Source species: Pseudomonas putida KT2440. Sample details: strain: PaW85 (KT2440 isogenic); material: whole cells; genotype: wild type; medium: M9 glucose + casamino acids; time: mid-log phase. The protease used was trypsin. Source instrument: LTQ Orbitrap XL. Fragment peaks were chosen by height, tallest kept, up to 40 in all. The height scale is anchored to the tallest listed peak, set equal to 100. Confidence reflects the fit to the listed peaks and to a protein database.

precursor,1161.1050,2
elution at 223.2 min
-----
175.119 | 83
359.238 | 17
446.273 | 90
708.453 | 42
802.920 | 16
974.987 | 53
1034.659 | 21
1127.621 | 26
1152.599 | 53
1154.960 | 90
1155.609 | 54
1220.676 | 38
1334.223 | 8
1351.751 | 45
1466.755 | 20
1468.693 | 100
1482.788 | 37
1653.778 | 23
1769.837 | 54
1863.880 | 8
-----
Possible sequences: {"IFISAGEHDMADNIVHIVLAR": "90%"}
Monoisotopic mass: 2320.1998 Da; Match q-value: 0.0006; Observed mass: 2320.195 Da; Stretches of unproven order: I1-H8, M10-D12, N13-V15, H16-I17, L19-A20
Fragment matches:
175.119 → y1
359.238 → y3
708.453 → y6
1034.659 → y9
1351.751 → y12
1466.755 → y13
1863.880 → b17
1152.599 → parent-NH3^2+